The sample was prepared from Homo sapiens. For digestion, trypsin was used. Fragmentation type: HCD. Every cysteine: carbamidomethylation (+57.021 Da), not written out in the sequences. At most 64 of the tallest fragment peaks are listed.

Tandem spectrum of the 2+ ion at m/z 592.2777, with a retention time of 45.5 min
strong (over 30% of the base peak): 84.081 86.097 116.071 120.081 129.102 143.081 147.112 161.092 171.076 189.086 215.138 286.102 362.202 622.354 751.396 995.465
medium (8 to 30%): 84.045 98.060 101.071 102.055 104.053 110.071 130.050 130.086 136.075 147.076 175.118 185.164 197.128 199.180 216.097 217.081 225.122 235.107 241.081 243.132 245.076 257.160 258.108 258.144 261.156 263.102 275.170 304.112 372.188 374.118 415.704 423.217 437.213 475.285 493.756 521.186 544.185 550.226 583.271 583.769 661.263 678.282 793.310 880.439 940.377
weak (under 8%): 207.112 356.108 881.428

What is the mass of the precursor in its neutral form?
By the relation M = (m/z − 1.00728) × 2, M is 1182.541 Da.

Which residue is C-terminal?
Lysine, K.

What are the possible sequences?
STDEEFISQK (prob. 0.99)

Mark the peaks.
[(147.112, "y1"), (275.170, "y2"), (362.202, "y3"), (475.285, "y4"), (622.354, "y5"), (751.396, "y6"), (880.439, "y7"), (995.465, "y8"), (189.086, "b2"), (304.112, "b3"), (129.102, "y1-H2O"), (130.086, "y1-NH3"), (257.160, "y2-H2O"), (258.144, "y2-NH3"), (171.076, "b2-H2O"), (286.102, "b3-H2O"), (544.185, "b5-H2O"), (161.092, "a2"), (583.271, "parent-H2O 2+"), (216.097, "internal SQ"), (217.081, "internal TD"), (245.076, "internal DE"), (356.108, "internal DEE-H2O"), (374.118, "internal DEE"), (521.186, "internal DEEF"), (84.045, "imm. E-H2O"), (84.081, "imm. K-NH3"), (86.097, "imm. L/I"), (101.071, "imm. Q"), (102.055, "imm. E"), (120.081, "imm. F"), (583.769, "parent-H2O 2+ M+1")]

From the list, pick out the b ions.
b2 and b3.

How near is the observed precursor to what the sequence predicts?
The m/z calculates to 592.2775, so the error is +0.3 ppm.